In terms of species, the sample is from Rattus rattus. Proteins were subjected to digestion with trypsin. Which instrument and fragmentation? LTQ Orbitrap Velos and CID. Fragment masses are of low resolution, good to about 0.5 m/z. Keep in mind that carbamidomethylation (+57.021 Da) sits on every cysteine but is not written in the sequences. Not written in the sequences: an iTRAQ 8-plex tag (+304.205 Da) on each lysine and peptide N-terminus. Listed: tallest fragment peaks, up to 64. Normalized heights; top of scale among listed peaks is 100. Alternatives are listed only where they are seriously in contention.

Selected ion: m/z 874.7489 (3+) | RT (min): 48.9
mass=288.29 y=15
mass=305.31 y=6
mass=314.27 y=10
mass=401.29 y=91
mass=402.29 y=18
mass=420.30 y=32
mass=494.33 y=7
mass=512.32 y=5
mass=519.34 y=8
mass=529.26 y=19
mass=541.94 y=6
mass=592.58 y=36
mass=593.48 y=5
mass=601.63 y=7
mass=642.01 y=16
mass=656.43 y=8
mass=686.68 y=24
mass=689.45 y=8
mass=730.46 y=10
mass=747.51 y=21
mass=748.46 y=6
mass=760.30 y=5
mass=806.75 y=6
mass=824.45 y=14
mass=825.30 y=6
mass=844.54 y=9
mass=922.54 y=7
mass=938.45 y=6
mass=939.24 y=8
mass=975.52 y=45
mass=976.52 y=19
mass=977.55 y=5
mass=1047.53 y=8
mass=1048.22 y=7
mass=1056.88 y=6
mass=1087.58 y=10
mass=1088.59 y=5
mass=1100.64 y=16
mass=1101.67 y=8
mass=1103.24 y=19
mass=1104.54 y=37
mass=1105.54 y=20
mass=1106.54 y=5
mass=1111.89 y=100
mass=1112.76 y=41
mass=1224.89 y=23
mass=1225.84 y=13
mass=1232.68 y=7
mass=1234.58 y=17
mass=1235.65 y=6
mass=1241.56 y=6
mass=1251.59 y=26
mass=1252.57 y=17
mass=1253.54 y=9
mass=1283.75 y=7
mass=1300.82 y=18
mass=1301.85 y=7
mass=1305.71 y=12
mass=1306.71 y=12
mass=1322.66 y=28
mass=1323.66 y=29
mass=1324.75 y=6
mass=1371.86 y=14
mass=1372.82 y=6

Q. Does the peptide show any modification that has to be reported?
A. Yes, the peptide bears dioxidation on W15.

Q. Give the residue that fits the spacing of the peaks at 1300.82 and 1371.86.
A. Gap of 71.04 observed, consistent with residue mass 71.04 for alanine (A).

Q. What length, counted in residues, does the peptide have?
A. 19 residues long.

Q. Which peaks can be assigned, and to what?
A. 401.29 = y3, 529.26 = y4, 747.51 = y5, 975.52 = y7, 1104.54 = y8, 1251.59 = y9, 1322.66 = y10, 420.30 = b1, 519.34 = b2, 656.43 = b3, 494.33 = b6^2, 1100.64 = b7, 1300.82 = b9, 1371.86 = b10, 686.68 = b10^2, 824.45 = b12^2, 938.45 = b14^2, 1047.53 = b15^2, 1111.89 = b16^2, 1224.89 = b18^2, 512.32 = y4-17, 730.46 = y5-17, 1087.58 = y8-17, 1234.58 = y9-17, 642.01 = b9-18^2, 402.29 = y3 13C, 748.46 = y5 13C, 976.52 = y7 13C, 1088.59 = y8-17 13C, 1101.67 = b7 13C, 1105.54 = y8 13C, 1235.65 = y9-17 13C, 1252.57 = y9 13C, 1301.85 = b9 13C, 1323.66 = y10 13C, 1372.82 = b10 13C

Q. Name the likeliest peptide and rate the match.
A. DVHEDSITVAFENNW[Dioxidation]QPER 90%

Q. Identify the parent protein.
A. Fragile X messenger ribonucleoprotein 1 (Fmr1, Q80WE1, Rattus norvegicus), residues 22 to 40.

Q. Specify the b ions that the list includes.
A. b1, b2, b3, b6, b7, b9, b10, b12, b14, b15, b16 and b18.

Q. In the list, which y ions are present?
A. y3, y4, y5, y7, y8, y9 and y10.

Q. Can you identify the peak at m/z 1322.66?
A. The peak at m/z 1322.66 is y10: the last 10 residues (AFENNWQPER), charge 1+.